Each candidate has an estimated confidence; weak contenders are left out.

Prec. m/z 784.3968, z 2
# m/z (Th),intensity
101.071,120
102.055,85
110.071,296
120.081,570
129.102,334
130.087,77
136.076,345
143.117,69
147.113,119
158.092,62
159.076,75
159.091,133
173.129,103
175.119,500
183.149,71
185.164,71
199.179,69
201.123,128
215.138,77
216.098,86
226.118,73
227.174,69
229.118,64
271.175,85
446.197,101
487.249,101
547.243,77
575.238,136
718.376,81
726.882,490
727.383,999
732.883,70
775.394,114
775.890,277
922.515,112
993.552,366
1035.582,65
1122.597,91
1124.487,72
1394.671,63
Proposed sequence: DSSREPGGFLSFLR
Match confidence: good
Not ruled out: none in contention
Modified residues: none
Theoretical neutral mass: 1566.7791 Da
Error: -0.0 ppm
Explained intensity: 47%
Bonds covered: 4 of 13
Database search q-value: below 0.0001
Precursor neutral mass: 1566.779 Da
Order not shown by the fragments: S2-R4, P6-L13
Labelled peaks: 102.06 = immonium E; 120.08 = immonium F; 158.09 = y1-17; 173.13 = internal-LS-28; 175.12 = y1; 201.12 = internal-LS; 271.18 = y2-17; 446.20 = b4; 547.24 = a5; 575.24 = b5; 718.38 = y13-17(2+); 726.88 = y13(2+); 775.39 = parent-18(2+); 775.89 = parent-17(2+); 993.55 = y9; 1122.60 = y10

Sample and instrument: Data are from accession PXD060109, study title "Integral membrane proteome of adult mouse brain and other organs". Organism of origin: Mus musculus. Label-free quantitative proteomics of integral membrane fractions from brain and other organs of adult wild-type mice, used to compare the abundance of calcium transport systems (PMCA, NCX, SERCA) across tissues. There is one run per tissue. Conditions of this sample: genotype: wild type; material: lung; extract: integral membrane fraction (carbonate-extracted); time: adult. The proteins were cleaved with trypsin.